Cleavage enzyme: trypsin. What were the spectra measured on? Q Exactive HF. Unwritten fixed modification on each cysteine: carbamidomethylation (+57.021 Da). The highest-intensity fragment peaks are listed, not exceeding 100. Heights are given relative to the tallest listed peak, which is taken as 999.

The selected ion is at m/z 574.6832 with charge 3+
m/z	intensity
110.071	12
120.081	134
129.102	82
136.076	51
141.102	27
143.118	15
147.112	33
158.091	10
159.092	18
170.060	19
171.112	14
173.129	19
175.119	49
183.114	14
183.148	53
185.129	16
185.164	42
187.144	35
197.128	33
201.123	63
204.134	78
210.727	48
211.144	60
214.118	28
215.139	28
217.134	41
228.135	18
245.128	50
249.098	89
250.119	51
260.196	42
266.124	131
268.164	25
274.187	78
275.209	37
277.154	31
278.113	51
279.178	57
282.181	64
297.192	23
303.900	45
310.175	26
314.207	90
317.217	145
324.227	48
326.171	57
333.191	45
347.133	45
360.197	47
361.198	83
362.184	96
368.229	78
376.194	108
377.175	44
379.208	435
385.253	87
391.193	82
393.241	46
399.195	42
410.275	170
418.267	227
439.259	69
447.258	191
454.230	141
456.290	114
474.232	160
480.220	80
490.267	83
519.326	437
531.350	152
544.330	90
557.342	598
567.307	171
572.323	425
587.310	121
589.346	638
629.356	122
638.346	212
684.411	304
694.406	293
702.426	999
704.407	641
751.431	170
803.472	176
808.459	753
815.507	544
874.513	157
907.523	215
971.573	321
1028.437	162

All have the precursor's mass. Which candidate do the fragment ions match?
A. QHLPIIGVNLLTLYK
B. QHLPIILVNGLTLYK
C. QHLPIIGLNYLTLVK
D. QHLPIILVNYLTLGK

D fits best. Count of matched b and y ions: 6 for A, 10 for B, 5 for C and 13 for D.

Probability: 0.99
Fragment assignments: 702.43: b6 | 808.46: y7 | 589.35: b5 | 815.51: b7 | 379.21: b3 | 572.32: b5-NH3 | 684.41: b6-H2O | 694.41: y6 | 418.27: y4 | 907.52: y8 | 751.43: b13-NH3 2+ | 531.35: y5 | 317.22: y3 | 266.12: b2 | 362.18: b3-NH3 | 249.10: b2-NH3 | 490.27: internal-LVNY | 361.20: b3-H2O | 129.10: y1-H2O | 204.13: y2 | 201.12: y4-NH3 2+ | 211.14: internal-LP | 183.15: internal-LP-CO | 278.11: internal-NY | 250.12: internal-NY-CO | 136.08: immonium Y | 324.23: internal-LPI | 187.14: internal-LT-CO | 197.13: internal-LT-H2O | 147.11: y1 | 277.15: internal-YL | 214.12: internal-VN | 215.14: internal-LT | 143.12: internal-LG-CO | 171.11: internal-LG | 110.07: immonium H